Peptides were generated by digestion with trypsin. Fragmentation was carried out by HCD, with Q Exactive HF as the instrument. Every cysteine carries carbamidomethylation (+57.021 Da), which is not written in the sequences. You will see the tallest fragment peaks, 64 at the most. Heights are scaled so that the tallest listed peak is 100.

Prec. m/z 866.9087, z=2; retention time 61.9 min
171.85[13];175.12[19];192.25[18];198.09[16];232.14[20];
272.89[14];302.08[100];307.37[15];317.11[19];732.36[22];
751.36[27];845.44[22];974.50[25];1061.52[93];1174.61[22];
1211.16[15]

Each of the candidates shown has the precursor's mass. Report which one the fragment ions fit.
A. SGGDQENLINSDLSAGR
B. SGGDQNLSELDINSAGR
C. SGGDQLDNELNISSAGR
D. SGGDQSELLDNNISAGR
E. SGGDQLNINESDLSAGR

Answer: B
Ion matches (b and y): 3 for A, 8 for B, 3 for C, 3 for D and 4 for E.

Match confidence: confident
Ion assignments: 175.12 -> y1, 232.14 -> y2, 732.36 -> y7, 845.44 -> y8, 974.50 -> y9, 1061.52 -> y10, 1174.61 -> y11, 317.11 -> b4